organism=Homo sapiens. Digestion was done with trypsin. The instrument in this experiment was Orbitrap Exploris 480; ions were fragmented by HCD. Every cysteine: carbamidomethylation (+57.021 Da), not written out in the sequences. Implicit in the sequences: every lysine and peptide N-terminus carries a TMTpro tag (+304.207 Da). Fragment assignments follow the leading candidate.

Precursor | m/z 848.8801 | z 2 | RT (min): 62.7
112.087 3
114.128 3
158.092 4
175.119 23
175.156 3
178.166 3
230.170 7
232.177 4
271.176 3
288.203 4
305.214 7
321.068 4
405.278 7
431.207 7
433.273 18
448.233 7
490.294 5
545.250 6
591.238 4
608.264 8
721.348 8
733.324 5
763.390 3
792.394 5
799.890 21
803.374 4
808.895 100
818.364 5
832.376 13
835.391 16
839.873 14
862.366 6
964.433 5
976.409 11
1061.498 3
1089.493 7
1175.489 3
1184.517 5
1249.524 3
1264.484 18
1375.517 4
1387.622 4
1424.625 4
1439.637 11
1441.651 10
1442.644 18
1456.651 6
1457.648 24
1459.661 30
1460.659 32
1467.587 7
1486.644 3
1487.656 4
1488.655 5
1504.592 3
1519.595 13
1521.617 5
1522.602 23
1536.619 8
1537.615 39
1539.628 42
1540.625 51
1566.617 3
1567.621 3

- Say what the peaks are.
  175.119,y1 +R
288.203,y2 +L
448.233,y3 +C
608.264,y4 +C
721.348,y5 +L
835.391,y6 +N
964.433,y7 +E
1264.484,y9 +GY(+79.97)
433.273,b1 +Q
490.294,b2 +G
733.324,b3 +Y(+79.97)
862.366,b4 +E
976.409,b5 +N
1089.493,b6 +L
1249.524,b7 +C
158.092,y1-NH3
271.176,y2-NH3
431.207,y3-NH3
591.238,y4-NH3
818.364,y6-NH3
405.278,a1
1061.498,a6
799.890,parent-H3PO4²⁺
839.873,parent-H2O²⁺
112.087,immonium R-NH3
305.214,whole tag

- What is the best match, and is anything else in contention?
  QGY(+79.97)ENLCCLR
Assignment confidence: 99%